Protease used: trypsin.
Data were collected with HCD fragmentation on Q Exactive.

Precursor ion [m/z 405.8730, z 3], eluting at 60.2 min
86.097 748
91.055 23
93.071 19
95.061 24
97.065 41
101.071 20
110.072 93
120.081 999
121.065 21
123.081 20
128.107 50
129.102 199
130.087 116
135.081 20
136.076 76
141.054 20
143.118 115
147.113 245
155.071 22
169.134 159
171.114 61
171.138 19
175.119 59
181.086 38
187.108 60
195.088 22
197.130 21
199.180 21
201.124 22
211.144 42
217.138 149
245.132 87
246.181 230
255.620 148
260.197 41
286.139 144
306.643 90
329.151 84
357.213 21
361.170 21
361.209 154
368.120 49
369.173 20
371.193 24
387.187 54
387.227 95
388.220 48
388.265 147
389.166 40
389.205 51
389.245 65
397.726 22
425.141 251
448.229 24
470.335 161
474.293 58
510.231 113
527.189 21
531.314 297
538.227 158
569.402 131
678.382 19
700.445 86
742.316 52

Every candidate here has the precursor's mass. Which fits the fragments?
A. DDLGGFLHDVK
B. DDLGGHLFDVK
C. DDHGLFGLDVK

C, namely DDHGLFGLDVK. Matched b and y ions stand at 3 for A, 3 for B and 10 for C.

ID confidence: 99%
Identified fragments: 86.097 -> imm L/I | 110.072 -> imm H | 120.081 -> imm F | 129.102 -> y1-H2O+ | 130.087 -> y1-NH3+ | 143.118 -> int GL-CO | 147.113 -> y1+ | 171.114 -> int GL | 195.088 -> int HG | 246.181 -> y2+ | 286.139 -> int GLD | 361.209 -> y3+ | 368.120 -> b3+ | 387.227 -> y7-H2O++ | 425.141 -> b4+ | 474.293 -> y4+ | 510.231 -> a5+ | 531.314 -> y5+ | 538.227 -> b5+ | 678.382 -> y6+ | 742.316 -> b7+